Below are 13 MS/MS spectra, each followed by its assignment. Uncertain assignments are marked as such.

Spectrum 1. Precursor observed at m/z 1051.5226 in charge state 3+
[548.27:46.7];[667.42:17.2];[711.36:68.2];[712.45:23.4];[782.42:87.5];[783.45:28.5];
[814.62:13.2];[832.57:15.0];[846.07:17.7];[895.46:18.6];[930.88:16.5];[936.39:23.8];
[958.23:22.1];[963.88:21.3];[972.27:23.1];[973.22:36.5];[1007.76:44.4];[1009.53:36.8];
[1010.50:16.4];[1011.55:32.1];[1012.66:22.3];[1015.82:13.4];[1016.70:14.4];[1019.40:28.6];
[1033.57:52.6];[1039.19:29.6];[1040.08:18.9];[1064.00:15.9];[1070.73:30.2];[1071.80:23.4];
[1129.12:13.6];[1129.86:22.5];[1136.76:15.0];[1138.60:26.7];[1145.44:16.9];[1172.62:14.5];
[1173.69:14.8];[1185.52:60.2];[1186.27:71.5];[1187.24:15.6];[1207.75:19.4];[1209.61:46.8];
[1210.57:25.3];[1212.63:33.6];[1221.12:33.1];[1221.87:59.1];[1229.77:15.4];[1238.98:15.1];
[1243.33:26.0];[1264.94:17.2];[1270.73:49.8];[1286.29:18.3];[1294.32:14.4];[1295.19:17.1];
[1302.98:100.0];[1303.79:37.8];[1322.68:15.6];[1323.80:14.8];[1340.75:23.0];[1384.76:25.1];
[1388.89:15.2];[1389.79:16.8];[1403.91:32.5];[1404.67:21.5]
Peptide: unknown

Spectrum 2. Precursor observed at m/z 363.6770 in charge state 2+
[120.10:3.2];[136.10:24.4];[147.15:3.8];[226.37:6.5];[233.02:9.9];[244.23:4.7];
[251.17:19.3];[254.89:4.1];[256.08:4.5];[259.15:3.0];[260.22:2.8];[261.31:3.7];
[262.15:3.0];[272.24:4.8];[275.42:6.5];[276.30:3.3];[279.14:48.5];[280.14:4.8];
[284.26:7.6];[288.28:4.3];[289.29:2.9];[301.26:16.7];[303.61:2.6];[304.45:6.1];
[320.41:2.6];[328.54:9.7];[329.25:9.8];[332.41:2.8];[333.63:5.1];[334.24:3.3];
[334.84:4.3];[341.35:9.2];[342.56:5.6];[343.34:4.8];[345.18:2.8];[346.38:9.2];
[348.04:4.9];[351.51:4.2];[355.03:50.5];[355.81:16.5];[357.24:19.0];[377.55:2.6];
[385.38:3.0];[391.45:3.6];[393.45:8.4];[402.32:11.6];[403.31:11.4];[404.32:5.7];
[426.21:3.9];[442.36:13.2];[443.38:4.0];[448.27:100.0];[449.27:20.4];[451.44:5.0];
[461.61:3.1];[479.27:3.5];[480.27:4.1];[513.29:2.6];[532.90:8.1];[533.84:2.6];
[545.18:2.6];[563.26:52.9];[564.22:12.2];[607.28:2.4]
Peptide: unknown

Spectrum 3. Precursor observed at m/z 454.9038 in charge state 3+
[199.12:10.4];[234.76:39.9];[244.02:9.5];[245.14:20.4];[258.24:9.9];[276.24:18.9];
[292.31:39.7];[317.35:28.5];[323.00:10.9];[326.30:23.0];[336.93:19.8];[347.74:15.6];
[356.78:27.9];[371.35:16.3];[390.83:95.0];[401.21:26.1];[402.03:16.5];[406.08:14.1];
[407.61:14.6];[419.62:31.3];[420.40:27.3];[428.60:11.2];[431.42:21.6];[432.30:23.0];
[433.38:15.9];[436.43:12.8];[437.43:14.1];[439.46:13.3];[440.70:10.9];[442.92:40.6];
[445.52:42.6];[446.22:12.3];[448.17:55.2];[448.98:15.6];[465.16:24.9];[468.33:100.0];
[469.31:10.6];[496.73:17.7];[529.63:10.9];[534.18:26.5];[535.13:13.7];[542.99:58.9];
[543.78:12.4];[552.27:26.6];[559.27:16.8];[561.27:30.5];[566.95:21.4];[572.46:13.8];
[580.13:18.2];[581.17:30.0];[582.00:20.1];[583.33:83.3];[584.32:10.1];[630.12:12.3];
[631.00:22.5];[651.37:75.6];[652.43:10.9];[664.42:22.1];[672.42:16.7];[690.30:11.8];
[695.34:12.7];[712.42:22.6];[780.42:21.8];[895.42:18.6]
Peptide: TKLSELEEQER picked at isotope +1, probability 0.45 / KELPYPEDIMK, probability 0.10 / something unlisted, probability 0.45
The fragments do not clearly separate these candidates.
Labelled peaks, taking the likeliest candidate: b6++ or y5-H2O++ at 336.93 | b7++ at 401.21 | y3+ at 432.30 | b5+ at 559.27 | y4+ at 561.27 | y9++ at 566.95 | y10++ at 631.00 | b6+ at 672.42 | y5+ at 690.30

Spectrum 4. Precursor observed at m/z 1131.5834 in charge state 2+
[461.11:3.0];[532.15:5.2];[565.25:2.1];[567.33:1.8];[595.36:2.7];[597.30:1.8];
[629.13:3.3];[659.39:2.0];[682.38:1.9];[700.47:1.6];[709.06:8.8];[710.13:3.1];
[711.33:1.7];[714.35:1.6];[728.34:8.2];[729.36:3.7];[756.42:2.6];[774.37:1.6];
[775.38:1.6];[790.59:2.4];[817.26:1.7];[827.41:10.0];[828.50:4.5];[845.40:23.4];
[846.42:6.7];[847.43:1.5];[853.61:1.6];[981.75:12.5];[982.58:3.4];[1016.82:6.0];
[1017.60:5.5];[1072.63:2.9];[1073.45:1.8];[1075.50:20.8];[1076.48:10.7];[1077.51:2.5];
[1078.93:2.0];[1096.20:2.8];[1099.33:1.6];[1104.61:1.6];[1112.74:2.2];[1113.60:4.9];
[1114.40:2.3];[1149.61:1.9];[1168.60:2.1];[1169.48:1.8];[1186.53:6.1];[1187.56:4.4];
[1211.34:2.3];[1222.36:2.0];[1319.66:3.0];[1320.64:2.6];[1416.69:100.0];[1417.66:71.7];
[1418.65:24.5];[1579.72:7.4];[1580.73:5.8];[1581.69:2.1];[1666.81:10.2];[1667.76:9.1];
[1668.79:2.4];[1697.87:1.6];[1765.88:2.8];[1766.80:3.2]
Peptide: unassigned

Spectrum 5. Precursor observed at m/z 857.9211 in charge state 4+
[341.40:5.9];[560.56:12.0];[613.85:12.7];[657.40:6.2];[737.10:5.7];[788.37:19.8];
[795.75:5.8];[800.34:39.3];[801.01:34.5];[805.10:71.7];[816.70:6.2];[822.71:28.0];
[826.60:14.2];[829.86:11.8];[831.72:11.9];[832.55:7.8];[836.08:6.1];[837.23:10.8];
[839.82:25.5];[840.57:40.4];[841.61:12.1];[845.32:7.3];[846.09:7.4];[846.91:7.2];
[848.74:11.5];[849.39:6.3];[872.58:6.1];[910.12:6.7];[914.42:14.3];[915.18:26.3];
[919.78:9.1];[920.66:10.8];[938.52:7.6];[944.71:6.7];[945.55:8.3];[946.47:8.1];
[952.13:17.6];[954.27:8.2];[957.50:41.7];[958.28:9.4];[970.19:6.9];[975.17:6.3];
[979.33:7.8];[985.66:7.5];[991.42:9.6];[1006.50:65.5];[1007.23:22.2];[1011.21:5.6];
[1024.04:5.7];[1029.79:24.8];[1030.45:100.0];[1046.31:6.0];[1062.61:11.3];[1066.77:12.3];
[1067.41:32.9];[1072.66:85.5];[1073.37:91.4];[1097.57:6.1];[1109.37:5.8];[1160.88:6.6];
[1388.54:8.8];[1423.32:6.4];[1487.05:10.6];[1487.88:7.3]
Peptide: no reliable match

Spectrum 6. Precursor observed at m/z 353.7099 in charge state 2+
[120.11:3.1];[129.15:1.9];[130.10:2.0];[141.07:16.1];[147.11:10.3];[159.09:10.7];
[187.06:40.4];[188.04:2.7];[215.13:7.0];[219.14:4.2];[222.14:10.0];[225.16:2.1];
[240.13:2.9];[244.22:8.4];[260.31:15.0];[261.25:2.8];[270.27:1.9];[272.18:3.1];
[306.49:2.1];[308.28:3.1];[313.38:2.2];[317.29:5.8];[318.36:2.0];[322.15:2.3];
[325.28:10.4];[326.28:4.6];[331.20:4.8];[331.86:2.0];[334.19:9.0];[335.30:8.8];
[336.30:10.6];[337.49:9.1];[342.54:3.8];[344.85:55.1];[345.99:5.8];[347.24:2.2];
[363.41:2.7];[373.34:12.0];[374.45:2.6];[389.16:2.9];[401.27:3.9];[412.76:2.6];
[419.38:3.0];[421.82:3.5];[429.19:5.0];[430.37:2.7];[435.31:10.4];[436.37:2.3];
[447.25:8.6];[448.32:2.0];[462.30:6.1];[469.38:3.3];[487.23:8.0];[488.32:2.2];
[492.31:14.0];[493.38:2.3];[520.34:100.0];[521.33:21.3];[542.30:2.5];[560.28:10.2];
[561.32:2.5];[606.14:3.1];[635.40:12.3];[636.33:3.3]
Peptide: none found

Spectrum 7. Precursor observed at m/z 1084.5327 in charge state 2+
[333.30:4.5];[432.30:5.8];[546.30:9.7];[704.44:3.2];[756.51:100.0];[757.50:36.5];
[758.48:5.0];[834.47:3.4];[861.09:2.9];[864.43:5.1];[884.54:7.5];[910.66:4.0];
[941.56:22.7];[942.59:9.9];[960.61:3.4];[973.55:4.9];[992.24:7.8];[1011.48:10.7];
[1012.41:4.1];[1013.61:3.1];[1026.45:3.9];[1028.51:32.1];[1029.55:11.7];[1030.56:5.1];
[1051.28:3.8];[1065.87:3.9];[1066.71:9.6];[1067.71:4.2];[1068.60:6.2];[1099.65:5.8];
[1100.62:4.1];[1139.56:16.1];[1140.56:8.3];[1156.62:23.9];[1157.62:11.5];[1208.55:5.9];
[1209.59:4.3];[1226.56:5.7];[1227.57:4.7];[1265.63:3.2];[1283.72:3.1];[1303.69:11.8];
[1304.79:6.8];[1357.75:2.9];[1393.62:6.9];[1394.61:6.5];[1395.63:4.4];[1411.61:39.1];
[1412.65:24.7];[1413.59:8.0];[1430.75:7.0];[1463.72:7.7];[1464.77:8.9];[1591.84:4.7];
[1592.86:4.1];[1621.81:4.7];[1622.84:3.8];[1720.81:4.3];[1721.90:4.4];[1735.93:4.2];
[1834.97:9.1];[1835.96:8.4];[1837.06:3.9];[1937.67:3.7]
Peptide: none found

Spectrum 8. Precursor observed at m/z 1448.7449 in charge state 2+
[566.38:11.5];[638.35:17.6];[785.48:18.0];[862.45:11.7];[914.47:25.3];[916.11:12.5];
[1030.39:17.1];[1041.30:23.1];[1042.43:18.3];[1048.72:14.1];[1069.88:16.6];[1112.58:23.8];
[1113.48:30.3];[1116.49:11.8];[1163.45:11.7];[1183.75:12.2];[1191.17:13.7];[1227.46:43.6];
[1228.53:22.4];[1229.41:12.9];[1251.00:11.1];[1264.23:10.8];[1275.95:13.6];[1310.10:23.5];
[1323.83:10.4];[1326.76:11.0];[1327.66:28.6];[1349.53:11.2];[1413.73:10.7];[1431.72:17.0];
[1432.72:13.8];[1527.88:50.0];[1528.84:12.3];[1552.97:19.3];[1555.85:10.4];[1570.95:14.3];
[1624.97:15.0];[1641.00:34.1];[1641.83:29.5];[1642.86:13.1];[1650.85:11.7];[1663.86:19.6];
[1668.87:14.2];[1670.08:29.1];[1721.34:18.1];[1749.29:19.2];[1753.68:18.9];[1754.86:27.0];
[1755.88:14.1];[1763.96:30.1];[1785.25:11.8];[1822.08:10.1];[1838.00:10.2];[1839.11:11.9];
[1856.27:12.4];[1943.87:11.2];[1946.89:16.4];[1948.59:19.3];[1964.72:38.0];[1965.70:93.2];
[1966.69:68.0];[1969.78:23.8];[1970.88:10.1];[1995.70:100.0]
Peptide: unknown

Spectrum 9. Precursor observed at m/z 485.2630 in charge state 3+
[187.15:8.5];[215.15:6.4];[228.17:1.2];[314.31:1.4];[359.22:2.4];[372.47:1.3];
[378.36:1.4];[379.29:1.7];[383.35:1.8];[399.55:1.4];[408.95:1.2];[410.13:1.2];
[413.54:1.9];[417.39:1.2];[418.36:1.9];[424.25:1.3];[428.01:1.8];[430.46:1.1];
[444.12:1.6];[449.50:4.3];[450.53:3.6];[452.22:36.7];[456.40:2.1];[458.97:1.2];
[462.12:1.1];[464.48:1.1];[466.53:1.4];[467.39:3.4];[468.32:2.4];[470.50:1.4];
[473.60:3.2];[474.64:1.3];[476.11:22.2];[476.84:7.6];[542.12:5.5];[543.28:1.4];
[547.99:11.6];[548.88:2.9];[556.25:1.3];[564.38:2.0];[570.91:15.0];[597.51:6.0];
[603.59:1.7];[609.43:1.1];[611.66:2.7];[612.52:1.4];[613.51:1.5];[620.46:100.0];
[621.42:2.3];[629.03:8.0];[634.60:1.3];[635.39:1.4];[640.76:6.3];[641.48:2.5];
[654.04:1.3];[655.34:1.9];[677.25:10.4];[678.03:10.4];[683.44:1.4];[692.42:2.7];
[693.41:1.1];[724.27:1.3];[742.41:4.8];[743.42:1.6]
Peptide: TLVTQISDNVAHR, probability 0.90
Calculated mass: 1452.7685 Da
Intensity explained: 41%
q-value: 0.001
Labelled peaks: a2+ at 187.15 | b2+ at 215.15 | y8++ at 456.40 | y10++ at 570.91 | y11++ at 620.46 | y12++ at 677.25

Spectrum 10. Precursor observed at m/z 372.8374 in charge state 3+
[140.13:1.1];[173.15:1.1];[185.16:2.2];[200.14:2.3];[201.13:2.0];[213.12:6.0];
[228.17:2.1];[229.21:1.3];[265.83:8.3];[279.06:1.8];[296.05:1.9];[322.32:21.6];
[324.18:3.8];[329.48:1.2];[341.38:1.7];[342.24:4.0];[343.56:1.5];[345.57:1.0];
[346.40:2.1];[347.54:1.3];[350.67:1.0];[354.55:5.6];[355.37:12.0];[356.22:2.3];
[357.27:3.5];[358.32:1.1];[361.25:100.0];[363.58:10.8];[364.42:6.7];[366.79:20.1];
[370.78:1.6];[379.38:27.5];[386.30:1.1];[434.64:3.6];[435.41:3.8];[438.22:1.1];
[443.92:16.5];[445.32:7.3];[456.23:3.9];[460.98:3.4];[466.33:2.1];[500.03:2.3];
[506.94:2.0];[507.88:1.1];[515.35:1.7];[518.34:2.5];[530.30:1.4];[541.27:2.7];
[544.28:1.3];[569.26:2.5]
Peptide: not identified

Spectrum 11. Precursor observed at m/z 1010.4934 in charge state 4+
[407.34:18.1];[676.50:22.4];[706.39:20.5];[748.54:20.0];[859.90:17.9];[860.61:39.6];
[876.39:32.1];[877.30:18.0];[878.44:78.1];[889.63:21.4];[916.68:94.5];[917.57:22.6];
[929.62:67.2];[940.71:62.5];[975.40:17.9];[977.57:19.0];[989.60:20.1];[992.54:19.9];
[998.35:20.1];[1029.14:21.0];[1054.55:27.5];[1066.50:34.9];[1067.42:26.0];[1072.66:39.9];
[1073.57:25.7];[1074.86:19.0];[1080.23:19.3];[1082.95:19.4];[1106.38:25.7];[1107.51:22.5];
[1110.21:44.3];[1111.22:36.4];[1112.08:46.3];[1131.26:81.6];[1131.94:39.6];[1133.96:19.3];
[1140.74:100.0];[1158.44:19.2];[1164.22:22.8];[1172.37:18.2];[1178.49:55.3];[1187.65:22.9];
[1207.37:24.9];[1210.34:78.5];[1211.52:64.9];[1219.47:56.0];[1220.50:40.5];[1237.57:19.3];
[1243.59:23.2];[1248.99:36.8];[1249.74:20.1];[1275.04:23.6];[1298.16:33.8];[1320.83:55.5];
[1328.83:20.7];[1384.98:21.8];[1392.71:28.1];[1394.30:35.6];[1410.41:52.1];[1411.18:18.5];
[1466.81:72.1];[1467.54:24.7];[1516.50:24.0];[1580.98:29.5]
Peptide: none found

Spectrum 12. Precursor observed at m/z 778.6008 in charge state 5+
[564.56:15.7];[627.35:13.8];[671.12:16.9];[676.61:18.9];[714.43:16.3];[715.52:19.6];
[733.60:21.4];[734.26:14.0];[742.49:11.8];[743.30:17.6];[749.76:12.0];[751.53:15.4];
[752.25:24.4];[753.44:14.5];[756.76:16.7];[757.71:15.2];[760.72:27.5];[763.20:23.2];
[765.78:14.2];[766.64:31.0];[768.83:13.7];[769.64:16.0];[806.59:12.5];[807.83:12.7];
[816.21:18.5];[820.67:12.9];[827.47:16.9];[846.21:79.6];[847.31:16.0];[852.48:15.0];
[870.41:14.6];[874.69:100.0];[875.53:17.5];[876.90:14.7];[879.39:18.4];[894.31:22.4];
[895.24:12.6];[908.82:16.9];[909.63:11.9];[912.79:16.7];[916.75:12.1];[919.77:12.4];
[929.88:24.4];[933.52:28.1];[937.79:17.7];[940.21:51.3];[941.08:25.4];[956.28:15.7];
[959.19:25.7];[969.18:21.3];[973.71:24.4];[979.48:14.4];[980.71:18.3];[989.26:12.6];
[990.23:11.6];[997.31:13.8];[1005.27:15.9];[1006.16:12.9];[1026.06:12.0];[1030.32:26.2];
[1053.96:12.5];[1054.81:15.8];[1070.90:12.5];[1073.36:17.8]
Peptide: no confident match

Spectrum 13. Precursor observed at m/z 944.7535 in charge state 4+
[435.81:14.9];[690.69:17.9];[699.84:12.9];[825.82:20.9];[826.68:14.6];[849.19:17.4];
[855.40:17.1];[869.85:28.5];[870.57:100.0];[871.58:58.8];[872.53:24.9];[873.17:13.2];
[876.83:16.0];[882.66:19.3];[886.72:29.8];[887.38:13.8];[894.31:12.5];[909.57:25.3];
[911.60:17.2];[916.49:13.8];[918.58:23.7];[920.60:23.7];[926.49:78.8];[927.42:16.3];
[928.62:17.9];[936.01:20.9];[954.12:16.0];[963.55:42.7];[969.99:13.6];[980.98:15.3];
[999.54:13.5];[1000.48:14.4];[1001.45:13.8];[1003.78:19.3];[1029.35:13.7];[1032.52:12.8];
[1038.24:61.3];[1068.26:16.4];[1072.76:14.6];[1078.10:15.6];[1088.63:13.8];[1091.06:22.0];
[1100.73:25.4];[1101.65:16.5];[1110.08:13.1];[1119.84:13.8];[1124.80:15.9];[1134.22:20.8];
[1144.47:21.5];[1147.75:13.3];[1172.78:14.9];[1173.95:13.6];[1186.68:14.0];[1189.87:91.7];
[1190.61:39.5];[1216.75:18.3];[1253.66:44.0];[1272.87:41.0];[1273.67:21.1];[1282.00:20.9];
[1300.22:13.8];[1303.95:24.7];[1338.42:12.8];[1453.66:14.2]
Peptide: not identified

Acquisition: This one is from Magallana gigas. The sample was digested using trypsin. Fragment masses are of low resolution, good to about 0.5 m/z.